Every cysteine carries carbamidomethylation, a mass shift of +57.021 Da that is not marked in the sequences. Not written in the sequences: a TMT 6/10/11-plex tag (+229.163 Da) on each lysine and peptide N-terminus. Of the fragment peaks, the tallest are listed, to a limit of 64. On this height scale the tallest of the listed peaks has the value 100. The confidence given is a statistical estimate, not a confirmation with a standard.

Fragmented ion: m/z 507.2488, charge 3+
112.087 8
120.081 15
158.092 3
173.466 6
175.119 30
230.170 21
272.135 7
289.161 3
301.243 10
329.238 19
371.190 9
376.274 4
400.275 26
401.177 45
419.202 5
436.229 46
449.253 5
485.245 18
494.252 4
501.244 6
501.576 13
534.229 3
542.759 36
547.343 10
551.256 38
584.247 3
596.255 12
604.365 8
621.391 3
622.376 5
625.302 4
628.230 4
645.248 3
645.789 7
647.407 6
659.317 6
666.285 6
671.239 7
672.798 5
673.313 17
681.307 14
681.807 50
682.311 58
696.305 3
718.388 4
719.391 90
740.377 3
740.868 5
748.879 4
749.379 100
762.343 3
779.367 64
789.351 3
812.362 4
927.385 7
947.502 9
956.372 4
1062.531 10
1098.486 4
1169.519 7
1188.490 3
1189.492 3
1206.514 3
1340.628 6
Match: VAFGDIDDFNR + a sodium ion in place of a proton (+21.982 Da) (site open)
Match confidence: strong, 90%
Organism: Chaetomium thermophilum
Explained peaks:
- 112.087: R-NH3 immonium
- 120.081: F immonium
- 158.092: y1-NH3
- 175.119: y1
- 230.170: tag ion
- 272.135: y2-NH3
- 289.161: y2
- 301.243: a1
- 329.238: b1
- 400.275: b2
- 401.177: y6++
- 419.202: y3-NH3
- 436.229: y3
- 501.244: precursor-H2O+++
- 501.576: precursor-NH3+++
- 534.229: y4-NH3
- 547.343: b3
- 551.256: y4
- 596.255: y10++
- 604.365: b4
- 671.239: y5-NH3
- 719.391: b5
- 956.372: y8-NH3

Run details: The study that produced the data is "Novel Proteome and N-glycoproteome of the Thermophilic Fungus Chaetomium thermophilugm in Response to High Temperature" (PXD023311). Source species: Thermochaetoides thermophila. The sample: strain: CGMCC 3.17990; material: mycelium; medium: CCM medium; time: 3 days growth; temperature: 30, 50 and 55 °C mixed in one TMT set; fraction: 10. Proteins were digested with trypsin. Fragmentation: HCD; instrument: Q Exactive Plus.